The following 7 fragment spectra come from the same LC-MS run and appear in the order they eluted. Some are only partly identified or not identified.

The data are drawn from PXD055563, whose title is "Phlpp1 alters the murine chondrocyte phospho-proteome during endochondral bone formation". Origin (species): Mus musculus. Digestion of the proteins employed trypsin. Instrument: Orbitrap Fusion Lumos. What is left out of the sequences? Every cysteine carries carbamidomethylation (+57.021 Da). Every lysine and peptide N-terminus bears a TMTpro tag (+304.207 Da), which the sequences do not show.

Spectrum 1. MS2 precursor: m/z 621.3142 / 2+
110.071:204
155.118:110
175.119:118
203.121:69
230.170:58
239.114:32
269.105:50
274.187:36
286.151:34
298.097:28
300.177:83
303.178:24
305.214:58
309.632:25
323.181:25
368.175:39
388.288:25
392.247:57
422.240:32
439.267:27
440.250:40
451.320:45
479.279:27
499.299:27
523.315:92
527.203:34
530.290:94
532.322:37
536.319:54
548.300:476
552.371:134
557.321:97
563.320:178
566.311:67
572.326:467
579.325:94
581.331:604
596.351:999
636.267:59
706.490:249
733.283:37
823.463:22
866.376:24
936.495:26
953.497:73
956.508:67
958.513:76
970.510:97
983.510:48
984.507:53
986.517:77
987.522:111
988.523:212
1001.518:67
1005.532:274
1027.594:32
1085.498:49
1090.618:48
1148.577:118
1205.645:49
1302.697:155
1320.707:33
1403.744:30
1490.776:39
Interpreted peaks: 175.119 y_1 +R, 303.178 y_2 +Q, 499.299 y_4 +PV, 596.351 y_5 +P, 392.247 b_1 +S, 479.279 b_2 +S, 286.151 y_2-NH3, 579.325 y_5-NH3, 548.300 b_3-H3PO4, 572.326 precursor-H3PO4 2+, 422.240 int. PPVQ, 305.214 tag ion
Candidates:
#1 SSS(+79.97)PPVQR - high, 98%
Modifications: phosphorylation on S3
Theoretical neutral mass: 1240.6138 Da
Bonds covered: 6 of 7
From protein: Inactive tyrosine-protein kinase transmembrane receptor ROR1 (Ror1, Q9Z139)

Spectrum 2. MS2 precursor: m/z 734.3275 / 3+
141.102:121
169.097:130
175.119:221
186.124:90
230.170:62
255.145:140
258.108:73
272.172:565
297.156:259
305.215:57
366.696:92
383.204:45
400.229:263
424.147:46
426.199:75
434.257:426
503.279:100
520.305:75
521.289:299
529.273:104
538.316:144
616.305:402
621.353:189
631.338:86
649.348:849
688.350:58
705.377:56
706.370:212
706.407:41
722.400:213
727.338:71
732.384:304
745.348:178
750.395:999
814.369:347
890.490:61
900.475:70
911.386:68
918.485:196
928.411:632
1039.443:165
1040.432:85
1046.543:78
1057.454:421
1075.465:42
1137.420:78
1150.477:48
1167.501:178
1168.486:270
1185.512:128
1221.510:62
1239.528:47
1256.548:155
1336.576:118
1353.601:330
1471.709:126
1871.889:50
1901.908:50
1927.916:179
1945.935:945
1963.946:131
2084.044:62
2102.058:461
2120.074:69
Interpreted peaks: 175.119 y_1 +R, 272.172 y_2 +P, 400.229 y_3 +Q, 529.273 y_4 +E, 616.305 y_5 +S, 745.348 y_6 +E, 434.257 b_1 +E, 521.289 b_2 +S, 649.348 b_3 +Q, 750.395 b_4 +T, 918.485 b_6 +PA, 1046.543 b_7 +Q, 255.145 y_2-NH3, 383.204 y_3-NH3, 727.338 y_6-H2O, 814.369 y_7-H3PO4, 928.411 y_8-H3PO4, 1057.454 y_9-H3PO4, 1137.420 y_9-H2O, 1185.512 y_10-H3PO4, 1256.548 y_11-H3PO4, 1353.601 y_12-H3PO4, 503.279 b_2-H2O, 631.338 b_3-H2O, 732.384 b_4-H2O, 900.475 b_6-H2O, 621.353 a_3, 722.400 a_4, 890.490 a_6, 141.102 int. PA-CO, 169.097 int. PA, 258.108 int. QE, 297.156 int. PAQ, 426.199 int. PAQE, 305.215 tag ion
Candidates:
#1 ESQTPAQENS(+79.97)ESEQPR - high, 99%
Modifications: phosphorylation on S10
Theoretical neutral mass: 2199.9606 Da
Bonds covered: 12 of 15
From protein: Transcription termination factor 1 (Ttf1, Q62187)

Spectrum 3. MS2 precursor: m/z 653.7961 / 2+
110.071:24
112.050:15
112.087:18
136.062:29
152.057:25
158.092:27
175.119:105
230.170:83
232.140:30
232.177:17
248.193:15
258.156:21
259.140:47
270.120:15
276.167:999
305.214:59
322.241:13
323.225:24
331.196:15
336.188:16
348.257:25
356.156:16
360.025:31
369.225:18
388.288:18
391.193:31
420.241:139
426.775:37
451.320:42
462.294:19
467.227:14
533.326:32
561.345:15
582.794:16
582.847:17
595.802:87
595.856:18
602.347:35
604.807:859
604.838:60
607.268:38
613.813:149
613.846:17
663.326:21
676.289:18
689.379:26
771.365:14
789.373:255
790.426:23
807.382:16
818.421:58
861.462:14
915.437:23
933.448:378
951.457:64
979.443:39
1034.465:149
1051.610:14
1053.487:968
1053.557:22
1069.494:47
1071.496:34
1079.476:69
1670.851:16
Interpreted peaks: 175.119 y_1 +R, 276.167 y_2 +T, 391.193 y_3 +D, 607.268 y_5 +SE, 420.241 b_1 +D, 533.326 b_2 +L, 158.092 y_1-NH3, 258.156 y_2-H2O, 259.140 y_2-NH3, 676.289 y_6-H3PO4, 789.373 y_7-H3PO4, 602.347 b_3-H3PO4, 689.379 b_4-H3PO4, 818.421 b_5-H3PO4, 933.448 b_6-H3PO4, 604.807 precursor-H3PO4 2+, 112.087 Imm-R-NH3, 305.214 tag ion
Candidates:
#1 DLS(+79.97)SEDTR - fairly high, 95%
Modifications: phosphorylation on S3
Theoretical neutral mass: 1305.5774 Da
Bonds covered: 6 of 7
From protein: Cyclic AMP-dependent transcription factor ATF-1 (Atf1, P81269)

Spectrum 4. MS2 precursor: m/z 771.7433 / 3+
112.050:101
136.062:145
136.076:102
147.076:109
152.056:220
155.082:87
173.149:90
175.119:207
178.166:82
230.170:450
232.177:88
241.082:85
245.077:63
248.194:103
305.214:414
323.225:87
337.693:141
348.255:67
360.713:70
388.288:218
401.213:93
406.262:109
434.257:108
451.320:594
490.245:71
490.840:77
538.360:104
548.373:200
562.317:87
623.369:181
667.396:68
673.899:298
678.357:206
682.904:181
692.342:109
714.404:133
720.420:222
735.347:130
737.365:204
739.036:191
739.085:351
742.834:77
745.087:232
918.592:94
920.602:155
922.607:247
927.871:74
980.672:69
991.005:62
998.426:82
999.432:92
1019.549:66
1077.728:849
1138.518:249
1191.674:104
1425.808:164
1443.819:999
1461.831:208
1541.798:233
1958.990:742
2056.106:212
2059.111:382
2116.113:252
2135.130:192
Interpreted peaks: 451.320 y_1 +K, 980.672 y_3 +PK, 490.840 y_3 2+, 1077.728 y_4 +P, 406.262 b_1 +T, 737.365 b_4 +SED, 1138.518 b_9-H3PO4, 739.085 precursor-H3PO4 3+, 305.214 tag ion
Candidates:
#1 TSEDTSSGS(+79.97)PPKK - low, 45%
#2 TSEDT(+79.97)SSGSPPKK - very low, 20%
#3 TSEDTS(+79.97)SGSPPKK - very low, 15%
#4 TSEDTSS(+79.97)GSPPKK - very low, 10%
The doubt is over which residue is modified.
From protein: Apoptosis inhibitor 5 (Api5, O35841)

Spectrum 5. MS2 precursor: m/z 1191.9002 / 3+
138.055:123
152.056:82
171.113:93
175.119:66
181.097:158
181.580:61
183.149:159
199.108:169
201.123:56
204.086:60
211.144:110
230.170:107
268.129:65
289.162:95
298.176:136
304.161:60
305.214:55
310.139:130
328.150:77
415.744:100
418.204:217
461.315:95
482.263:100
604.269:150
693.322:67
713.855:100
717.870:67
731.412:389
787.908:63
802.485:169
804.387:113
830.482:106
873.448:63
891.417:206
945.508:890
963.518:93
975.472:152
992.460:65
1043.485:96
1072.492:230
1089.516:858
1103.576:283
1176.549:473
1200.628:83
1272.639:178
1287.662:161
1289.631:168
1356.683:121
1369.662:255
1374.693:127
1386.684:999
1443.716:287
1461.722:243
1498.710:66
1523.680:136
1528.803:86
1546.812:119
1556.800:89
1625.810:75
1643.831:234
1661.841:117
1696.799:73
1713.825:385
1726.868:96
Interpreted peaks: 289.162 y_2 +RN, 418.204 y_3 +E, 604.269 y_5 +GE, 804.387 y_7 +SL, 891.417 y_8 +S, 992.460 y_9 +T, 1089.516 y_10 +P, 1176.549 y_11 +S, 1289.631 y_12 +L, 1386.684 y_13 +P, 1713.825 y_16 +PTE, 461.315 b_1 +R, 1043.485 b_6, 693.322 b_10 2+, 1072.492 y_10-NH3, 1369.662 y_13-NH3, 1498.710 y_14-NH3, 1696.799 y_16-NH3, 731.412 b_4-H3PO4, 830.482 b_5-H3PO4, 415.744 b_5-H3PO4 2+, 945.508 b_6-H3PO4, 1103.576 b_8-H3PO4, 1200.628 b_9-H3PO4, 1287.662 b_10-H3PO4, 1374.693 b_11-H3PO4, 1461.722 b_12-H3PO4, 787.908 b_13-H3PO4 2+, 1661.841 b_14-H3PO4, 171.113 int. LG, 181.097 int. TP-H2O, 183.149 int. PL-CO, 199.108 int. TP, 201.123 int. SL, 211.144 int. PL, 298.176 int. PLS, 310.139 int. PTE-H2O, 328.150 int. PTE, 305.214 tag ion
Candidates:
#1 RSNS(+79.97)VDTGPSSSLSTPTEPLSPTSSLGEERN - low, 55%
#2 RS(+79.97)NSVDTGPSSSLSTPTEPLSPTSSLGEERN - low, 40%
The doubt is over which residue is modified.
From protein: Glycogen [starch] synthase, muscle (Gys1, Q9Z1E4)

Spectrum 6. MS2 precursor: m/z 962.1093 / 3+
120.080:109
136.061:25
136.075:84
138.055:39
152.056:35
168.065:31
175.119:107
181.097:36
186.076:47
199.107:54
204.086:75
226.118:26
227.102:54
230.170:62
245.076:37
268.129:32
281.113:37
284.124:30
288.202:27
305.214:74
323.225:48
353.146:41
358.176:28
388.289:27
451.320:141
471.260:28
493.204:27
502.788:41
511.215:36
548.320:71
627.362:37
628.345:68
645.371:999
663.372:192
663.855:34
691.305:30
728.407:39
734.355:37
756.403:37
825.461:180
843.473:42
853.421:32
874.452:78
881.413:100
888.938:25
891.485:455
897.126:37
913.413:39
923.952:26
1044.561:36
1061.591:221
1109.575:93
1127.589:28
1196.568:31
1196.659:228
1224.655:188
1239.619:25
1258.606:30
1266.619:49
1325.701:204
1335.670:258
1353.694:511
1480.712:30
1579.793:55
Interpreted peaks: 175.119 y_1 +R, 288.202 y_2 +L, 548.320 y_4 +PY, 645.371 y_5 +P, 843.473 y_7 +PT, 663.372 b_3 +RSD, 891.485 b_5 +LD, 502.788 b_6 2+ +L, 1061.591 b_7 +G, 1224.655 b_8 +Y, 1353.694 b_9 +E, 1579.793 b_11 +PE, 628.345 y_5-NH3, 728.407 y_6-H2O, 825.461 y_7-H2O, 874.452 b_5-NH3, 1044.561 b_7-NH3, 853.421 b_13-H3PO4 2+, 888.938 b_14-H3PO4 2+, 1196.659 a_8, 1325.701 a_9, 181.097 int. PT-H2O, 199.107 int. PT, 227.102 int. EP, 284.124 int. PEG, 358.176 int. PPY, 471.260 int. PPYL, 136.075 Imm-Y, 305.214 tag ion
Candidates:
#1 RSDLDLGYEPEGS(+79.97)AS(+79.97)PTPPYLR - medium, 65%
#2 RSDLDLGYEPEGS(+79.97)ASPT(+79.97)PPYLR - very low, 30%
The doubt is over which residue is modified.
From protein: Axin-1 (Axin1, O35625)

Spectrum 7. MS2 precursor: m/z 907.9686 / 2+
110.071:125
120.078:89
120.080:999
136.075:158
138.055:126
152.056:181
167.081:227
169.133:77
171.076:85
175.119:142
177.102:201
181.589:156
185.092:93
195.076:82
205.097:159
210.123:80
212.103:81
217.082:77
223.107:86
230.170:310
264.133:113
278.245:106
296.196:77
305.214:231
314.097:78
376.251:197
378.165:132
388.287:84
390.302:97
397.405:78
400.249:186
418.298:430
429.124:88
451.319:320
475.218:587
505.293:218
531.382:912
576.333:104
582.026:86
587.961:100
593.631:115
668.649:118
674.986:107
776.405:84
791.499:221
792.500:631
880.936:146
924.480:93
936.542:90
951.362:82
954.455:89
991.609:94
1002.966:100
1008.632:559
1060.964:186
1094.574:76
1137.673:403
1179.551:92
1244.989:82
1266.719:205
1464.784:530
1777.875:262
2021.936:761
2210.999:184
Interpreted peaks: 378.165 y_3 +PFD, 475.218 y_4 +P, 418.298 b_1 +L, 531.382 b_2 +L, 791.499 b_4 +PY, 390.302 a_1, 120.080 Imm-F, 136.075 Imm-Y, 305.214 tag ion
Candidates:
#1 LLPYPTLAS(+79.97)PPFD - medium, 80%
#2 LLPYPT(+79.97)LASPPFD - very low, 10%
The doubt is over which residue is modified.
From protein: TCF3 fusion partner homolog (Tfpt, Q3U1J1)